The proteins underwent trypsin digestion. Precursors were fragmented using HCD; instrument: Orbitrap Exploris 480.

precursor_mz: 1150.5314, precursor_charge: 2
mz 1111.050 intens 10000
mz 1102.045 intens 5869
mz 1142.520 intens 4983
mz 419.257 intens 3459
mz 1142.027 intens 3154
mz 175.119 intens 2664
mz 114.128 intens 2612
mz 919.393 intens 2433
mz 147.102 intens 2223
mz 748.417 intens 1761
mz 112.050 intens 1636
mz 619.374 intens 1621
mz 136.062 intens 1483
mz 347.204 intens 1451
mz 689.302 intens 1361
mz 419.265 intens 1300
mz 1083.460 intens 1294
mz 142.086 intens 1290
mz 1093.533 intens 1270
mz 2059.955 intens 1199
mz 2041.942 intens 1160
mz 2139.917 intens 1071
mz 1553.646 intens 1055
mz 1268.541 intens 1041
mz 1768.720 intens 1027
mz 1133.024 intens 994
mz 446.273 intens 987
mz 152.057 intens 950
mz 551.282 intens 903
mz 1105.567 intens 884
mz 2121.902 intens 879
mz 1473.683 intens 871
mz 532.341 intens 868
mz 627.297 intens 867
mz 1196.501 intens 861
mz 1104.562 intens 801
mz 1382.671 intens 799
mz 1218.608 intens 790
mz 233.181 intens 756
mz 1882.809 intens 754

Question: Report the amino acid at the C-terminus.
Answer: Arginine, written R.

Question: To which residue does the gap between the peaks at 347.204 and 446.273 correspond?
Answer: It works out to 99.069, which fits valine (V) (residue mass 99.068).

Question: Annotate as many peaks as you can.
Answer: 1142.520 is parent-NH3++ iso1, 419.257 is b1, 1142.027 is parent-NH3++, 175.119 is y1, 919.393 is y7, 748.417 is b4, 619.374 is b3, 347.204 is y3, 689.302 is y5, 1768.720 is y15, 446.273 is y4, 1105.567 is b8 iso1, 532.341 is b2, 1196.501 is y9, 1104.562 is b8, 1218.608 is b9

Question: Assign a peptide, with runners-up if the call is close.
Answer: {"[+304.2071]-NLSEGNNANYTEY[+79.9663]VATR": "secure, 99%"}

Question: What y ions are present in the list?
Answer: y1, y3, y4, y5, y7, y9 and y15.

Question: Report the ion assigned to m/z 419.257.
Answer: Peak m/z 419.257 -> b1: the first residue (N), charge 1+.